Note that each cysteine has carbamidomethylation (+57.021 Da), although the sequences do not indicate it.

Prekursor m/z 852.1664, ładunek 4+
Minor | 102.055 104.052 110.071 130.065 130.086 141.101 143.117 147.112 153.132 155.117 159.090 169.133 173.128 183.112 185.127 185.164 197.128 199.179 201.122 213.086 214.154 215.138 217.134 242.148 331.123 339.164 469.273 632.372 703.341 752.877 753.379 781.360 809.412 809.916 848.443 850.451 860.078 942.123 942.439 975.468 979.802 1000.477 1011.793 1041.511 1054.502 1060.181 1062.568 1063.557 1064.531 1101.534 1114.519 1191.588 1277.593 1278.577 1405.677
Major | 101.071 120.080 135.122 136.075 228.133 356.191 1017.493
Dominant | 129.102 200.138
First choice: NLQLLMDRVDEMSQDIVKYNTYMRNTSK
Reliability: 90%
Calculated mass: 3404.6527 Da | Intensity explained: 60% | Cleavages seen: 11 of 27 | Protein match: Eukaryotic translation initiation factor 3 subunit H (EIF3H, O15372) | Species: Homo sapiens | Precursor neutral mass: 3404.636 Da | Order not shown by the fragments: N1-L2, L5-D7, R8-D15, T21-S27
Fragment ions:
ion	m/z
y1	147.112
y8	1000.477
y9	1114.519
y10	1277.593
y11	1405.677
y11²⁺	703.341
y12²⁺	752.877
y13²⁺	809.412
y21³⁺	860.078
y24³⁺	979.802
y25³⁺	1017.493
y26³⁺	1060.181
b2	228.133
b3	356.191
b4	469.273
y1-H2O	129.102
y1-NH3	130.086
y3-H2O²⁺	159.090
b3-NH3	339.164
b16-H2O²⁺	942.439
a2	200.138
int LQ-CO	214.154
int LQ	242.148
int SQD	331.123
imm Q	101.071
imm E	102.055
imm M	104.052
imm Y	136.075
y12²⁺+i	753.379
y13²⁺+i	809.916

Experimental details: The sample was obtained from Homo sapiens. Q-Exactive Plus LC-MS/MS proteomics of cell lysate; S1-S4 are fractions or sample sets, with 'Neg' and 'Pos' probably denoting set labels. Peptides were generated by digestion with trypsin. Dissociation method: HCD.